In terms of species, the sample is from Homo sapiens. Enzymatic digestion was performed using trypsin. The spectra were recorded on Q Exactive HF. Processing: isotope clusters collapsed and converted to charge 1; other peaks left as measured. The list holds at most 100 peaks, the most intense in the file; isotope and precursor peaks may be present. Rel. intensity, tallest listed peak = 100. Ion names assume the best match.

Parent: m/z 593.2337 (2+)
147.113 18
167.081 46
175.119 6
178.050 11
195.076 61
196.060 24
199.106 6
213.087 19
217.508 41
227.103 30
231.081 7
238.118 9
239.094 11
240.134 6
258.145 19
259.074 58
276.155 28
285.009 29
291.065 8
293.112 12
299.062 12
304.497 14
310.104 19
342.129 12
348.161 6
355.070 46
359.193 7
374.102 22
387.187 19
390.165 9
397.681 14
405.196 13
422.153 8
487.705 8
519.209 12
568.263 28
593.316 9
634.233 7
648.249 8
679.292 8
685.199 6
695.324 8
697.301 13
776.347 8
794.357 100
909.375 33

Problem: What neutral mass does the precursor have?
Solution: 1184.453 Da, obtained as 2 × (m/z − 1.00728).

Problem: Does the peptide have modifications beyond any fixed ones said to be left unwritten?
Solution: Yes. The peptide carries the following: oxidation on M2.

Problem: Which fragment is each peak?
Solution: 147.113 y1+; 276.155 y2+; 405.196 y3+; 568.263 y4+; 697.301 y5+; 794.357 y6+; 397.681 y6++; 909.375 y7+; 258.145 y2-H2O+; 387.187 y3-H2O+; 679.292 y5-H2O+; 776.347 y6-H2O+; 213.087 b2-CH4SO+; 259.074 b2-H2O+; 374.102 b3-H2O+; 199.106 int(PE-CO); 227.103 int(PE); 293.112 int(EY); 342.129 int(DPE); 390.165 int(PEY); 422.153 int(EYE); 519.209 int(PEYE); 648.249 int(PEYEE)

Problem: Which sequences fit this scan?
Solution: EM[Oxidation]DPEYEEK
Confidence in the match: 0.99

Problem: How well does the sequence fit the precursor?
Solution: m/z (calc) = 593.2344; error = -1.3 ppm.

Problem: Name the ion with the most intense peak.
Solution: You are looking at y6+ at m/z 794.357, which corresponds to the last 6 residues (PEYEEK), charge 1+.